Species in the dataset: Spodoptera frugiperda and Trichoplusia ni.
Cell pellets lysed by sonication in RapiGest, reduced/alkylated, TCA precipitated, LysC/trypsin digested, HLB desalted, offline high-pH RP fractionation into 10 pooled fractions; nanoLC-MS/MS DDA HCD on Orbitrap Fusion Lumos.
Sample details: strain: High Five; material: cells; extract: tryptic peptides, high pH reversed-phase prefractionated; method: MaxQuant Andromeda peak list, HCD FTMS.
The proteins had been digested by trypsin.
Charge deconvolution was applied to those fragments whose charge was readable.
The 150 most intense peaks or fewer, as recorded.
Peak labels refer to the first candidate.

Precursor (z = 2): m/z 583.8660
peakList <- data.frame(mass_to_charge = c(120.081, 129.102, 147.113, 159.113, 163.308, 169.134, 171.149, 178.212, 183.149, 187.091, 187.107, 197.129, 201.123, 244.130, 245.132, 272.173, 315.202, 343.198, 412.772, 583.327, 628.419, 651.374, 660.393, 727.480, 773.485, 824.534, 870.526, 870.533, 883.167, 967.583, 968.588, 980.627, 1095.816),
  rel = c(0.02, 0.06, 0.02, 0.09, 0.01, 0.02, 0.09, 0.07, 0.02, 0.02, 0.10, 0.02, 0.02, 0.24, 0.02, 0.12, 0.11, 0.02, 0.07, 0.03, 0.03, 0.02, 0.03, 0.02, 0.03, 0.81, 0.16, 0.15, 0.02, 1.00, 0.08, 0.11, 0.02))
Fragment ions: 159.113 [a2] | 169.134 [internal VP-CO] | 187.107 [b2] | 197.129 [internal VP] | 244.130 [b3] | 245.132 [b3 M+1] | 315.202 [a4] | 343.198 [b4] | 412.772 [y7++] | 628.419 [y5] | 727.480 [y6] | 824.534 [y7] | 980.627 [y9]
Proposed peptide: SVGVPVILNLR (prob. 0.99)
Monoisotopic mass: 1165.7183 Da
Mass error: -0.7 ppm
Intensity explained: 46%
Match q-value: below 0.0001
Taxon: Trichoplusia ni
Neutral mass: 1165.717 Da